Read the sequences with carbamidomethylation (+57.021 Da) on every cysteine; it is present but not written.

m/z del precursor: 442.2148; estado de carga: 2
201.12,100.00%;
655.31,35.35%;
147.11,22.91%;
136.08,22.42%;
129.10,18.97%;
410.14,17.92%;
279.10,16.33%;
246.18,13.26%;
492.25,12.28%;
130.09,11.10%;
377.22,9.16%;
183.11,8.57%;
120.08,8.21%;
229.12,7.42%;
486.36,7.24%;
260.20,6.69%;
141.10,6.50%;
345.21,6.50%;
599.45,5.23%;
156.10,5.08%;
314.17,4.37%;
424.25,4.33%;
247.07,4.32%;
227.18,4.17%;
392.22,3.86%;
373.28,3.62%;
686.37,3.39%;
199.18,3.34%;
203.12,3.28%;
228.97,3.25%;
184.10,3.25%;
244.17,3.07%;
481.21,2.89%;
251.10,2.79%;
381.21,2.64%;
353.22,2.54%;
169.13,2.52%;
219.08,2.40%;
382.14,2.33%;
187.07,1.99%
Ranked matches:
- DLYDMVK (confidence 0.95)
Mods: none; Chemical formula: C39H62N8O13S; Theoretical neutral mass: 882.4157 Da; Mass error: -0.7 ppm; Matched intensity: 73%; Cleavages seen: 5 of 6; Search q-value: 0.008
Peak annotations: 129.10: y1-H2O, 130.09: y1-NH3, 136.08: imm(Y), 147.11: y1, 201.12: a2, 219.08: internal-DM-CO, 229.12: b2, 246.18: y2, 247.07: internal-DM, 251.10: internal-YD-CO, 279.10: internal-YD, 377.22: y3, 410.14: internal-YDM, 492.25: y4, 655.31: y5

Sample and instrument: Digestion was done with trypsin. Instrument = Orbitrap Exploris 480; fragmentation = HCD.